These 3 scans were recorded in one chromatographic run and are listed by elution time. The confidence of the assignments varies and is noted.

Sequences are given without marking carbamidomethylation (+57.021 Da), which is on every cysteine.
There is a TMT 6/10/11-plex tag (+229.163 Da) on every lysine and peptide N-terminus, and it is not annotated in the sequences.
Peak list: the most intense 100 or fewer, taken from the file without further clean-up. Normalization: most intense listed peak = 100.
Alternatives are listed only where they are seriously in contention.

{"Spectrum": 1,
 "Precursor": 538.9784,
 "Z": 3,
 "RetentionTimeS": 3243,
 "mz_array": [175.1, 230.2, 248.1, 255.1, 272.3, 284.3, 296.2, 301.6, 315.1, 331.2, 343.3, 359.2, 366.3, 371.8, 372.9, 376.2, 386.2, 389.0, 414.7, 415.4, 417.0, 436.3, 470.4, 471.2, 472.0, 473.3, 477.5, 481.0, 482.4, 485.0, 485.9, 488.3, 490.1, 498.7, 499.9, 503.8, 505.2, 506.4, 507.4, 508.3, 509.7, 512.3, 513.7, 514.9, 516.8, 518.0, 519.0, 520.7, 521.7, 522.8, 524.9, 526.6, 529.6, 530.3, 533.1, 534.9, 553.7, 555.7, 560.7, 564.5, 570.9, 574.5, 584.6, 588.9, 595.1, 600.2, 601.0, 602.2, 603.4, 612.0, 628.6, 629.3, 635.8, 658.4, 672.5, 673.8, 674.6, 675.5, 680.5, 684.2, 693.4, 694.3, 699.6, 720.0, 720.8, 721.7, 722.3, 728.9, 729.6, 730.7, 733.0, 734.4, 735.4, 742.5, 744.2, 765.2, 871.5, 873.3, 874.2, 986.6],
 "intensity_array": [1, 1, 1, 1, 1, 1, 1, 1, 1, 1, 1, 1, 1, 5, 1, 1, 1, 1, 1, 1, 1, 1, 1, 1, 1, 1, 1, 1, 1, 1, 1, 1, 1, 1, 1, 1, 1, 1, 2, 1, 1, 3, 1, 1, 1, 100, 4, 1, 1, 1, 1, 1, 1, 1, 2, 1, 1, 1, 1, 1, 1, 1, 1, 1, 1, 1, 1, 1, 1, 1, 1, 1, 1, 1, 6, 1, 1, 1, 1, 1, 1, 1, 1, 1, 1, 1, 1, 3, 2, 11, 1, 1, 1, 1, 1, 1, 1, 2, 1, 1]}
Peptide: EENAAEIKPR (0.90)
Bonds covered: 3 of 9
Labelled peaks: 371.8: y4++ | 507.4: y7++ | 873.3: b6+ | 672.5: b8++ | 874.2: b6+ 13C

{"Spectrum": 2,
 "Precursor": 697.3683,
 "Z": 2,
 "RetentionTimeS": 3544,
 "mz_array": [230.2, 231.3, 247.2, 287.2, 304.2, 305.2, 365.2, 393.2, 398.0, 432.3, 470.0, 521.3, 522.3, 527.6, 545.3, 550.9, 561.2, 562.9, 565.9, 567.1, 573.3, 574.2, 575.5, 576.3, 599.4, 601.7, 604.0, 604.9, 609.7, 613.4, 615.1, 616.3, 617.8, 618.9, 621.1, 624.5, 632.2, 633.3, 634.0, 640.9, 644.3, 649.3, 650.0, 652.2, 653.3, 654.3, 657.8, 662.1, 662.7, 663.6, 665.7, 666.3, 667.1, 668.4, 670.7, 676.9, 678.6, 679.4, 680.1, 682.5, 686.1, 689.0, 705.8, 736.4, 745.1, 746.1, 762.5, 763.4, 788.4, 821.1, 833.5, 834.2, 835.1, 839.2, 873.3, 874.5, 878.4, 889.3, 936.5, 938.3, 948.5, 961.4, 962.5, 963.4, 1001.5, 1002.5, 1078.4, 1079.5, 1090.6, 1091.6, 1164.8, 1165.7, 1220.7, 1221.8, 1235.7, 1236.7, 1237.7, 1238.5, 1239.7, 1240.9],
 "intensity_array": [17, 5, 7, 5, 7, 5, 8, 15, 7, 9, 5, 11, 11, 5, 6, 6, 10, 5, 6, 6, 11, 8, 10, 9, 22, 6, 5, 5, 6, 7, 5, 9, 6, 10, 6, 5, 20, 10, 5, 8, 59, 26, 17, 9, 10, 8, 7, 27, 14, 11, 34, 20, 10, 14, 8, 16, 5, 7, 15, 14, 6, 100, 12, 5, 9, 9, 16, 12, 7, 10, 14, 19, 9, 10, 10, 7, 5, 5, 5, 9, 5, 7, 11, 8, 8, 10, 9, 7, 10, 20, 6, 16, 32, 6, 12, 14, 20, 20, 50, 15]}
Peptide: YQQLAQ[+0.9840]QER (0.80) or YQQLAQQ[+0.9840]ER (0.15)
Too few site-determining ions to place the modification firmly.
Labelled peaks (top candidate): 304.2: y2+ | 432.3: y3+ | 561.2: y4+ | 632.2: y5+ | 873.3: y7+ | 1001.5: y8+ | 393.2: b1+ | 521.3: b2+ | 649.3: b3+ | 762.5: b4+ | 833.5: b5+ | 962.5: b6+ | 1090.6: b7+ | 365.2: a1+ | 633.3: y5+ 13C | 874.5: y7+ 13C | 963.4: b6+ 13C

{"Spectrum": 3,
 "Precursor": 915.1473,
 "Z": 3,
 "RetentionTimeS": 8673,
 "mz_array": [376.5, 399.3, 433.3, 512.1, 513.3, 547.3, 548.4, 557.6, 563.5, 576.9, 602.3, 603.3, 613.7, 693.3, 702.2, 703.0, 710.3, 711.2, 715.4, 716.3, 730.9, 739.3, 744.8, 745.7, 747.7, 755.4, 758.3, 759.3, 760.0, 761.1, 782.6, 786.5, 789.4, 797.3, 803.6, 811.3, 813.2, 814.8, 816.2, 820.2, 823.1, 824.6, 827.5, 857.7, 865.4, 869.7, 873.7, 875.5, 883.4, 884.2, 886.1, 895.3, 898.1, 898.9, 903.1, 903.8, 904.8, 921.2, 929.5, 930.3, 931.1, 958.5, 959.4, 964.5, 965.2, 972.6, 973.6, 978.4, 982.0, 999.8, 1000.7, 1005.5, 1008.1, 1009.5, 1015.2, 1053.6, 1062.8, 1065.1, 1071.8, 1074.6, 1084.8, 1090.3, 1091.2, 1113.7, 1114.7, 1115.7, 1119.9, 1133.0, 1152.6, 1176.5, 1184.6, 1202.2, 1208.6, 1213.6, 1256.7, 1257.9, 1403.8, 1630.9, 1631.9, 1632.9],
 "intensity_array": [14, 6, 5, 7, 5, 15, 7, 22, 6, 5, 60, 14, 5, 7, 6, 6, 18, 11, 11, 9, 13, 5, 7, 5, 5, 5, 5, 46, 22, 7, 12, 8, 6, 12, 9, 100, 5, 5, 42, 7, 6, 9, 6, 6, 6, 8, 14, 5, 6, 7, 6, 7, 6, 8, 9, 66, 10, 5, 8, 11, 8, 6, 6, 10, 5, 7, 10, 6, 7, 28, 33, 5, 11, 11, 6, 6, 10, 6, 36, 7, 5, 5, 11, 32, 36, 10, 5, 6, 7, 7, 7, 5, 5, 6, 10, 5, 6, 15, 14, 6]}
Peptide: FYQASTSELFGGLPDGEIPQ[+0.9840]K (0.98)
Bonds covered: 8 of 20
Labelled peaks: 376.5: y1+ | 602.3: y3+ | 715.4: y4+ | 1113.7: y8+ | 557.6: y8++ | 1256.7: b9+ | 1403.8: b10+ | 730.9: b11++ | 759.3: b12++ | 1630.9: b13+ | 816.2: b13++ | 1015.2: b17++ | 1071.8: b18++ | 827.5: y5-NH3+ | 1062.8: b18-H2O++ | 603.3: y3+ 13C | 1257.9: b9+ 13C | 1631.9: b13+ 13C

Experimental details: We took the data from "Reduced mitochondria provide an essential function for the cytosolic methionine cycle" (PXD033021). Species of origin: Paratrimastix pyriformis. Sample details: material: cells; tmt channels: differential centrifugation subcellular fractions (LOPIT). Digest: trypsin. Data were collected with CID fragmentation on Orbitrap Fusion. The fragment scans are low resolution (about ±0.5 m/z).